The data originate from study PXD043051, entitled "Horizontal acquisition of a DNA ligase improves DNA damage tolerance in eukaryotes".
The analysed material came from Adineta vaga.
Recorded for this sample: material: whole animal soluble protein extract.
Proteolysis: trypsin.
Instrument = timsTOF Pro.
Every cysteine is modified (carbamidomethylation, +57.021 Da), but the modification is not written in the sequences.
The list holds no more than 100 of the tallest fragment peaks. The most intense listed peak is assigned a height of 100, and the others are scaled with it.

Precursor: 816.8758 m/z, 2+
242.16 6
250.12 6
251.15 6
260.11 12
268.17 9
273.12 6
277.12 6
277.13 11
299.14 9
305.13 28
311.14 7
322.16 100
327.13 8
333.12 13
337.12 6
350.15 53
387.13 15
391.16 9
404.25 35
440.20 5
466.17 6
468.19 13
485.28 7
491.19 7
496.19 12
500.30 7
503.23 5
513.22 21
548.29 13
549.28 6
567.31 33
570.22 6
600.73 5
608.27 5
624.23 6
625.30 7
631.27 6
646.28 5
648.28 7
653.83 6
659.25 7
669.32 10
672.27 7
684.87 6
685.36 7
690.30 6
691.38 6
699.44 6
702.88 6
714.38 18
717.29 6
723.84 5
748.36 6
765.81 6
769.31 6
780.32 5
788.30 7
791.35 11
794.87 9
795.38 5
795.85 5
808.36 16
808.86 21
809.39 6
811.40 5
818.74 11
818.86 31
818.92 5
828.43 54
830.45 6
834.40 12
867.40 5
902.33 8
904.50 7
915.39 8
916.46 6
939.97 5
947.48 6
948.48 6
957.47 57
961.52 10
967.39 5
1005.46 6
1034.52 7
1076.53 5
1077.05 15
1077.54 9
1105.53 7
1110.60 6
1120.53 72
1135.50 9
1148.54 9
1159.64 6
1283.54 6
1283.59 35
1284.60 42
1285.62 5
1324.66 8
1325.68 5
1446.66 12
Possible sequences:
1. WYYYENFYSLGK [0.99]
Modifications: none | Calculated mass: 1631.7296 Da | Precursor error: +4.5 ppm | Intensity explained: 51% | Cleavages seen: 8 of 11 | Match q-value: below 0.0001 | Stretches of unproven order: S9-K12
Fragment assignments:
m/z 299.14: internal-YY-28
m/z 311.14: internal-FY
m/z 322.16: a2
m/z 327.13: internal-YY
m/z 350.15: b2
m/z 391.16: internal-ENF
m/z 404.25: y4
m/z 513.22: b3
m/z 567.31: y5
m/z 570.22: internal-YYEN
m/z 714.38: y6
m/z 723.84: y11^2
m/z 808.36: precursor-17^2
m/z 808.86: precursor-17^2 M+1
m/z 811.40: y7-17
m/z 828.43: y7
m/z 902.33: b6-17
m/z 957.47: y8
m/z 1120.53: y9
m/z 1283.59: y10
m/z 1284.60: y10 M+1
m/z 1446.66: y11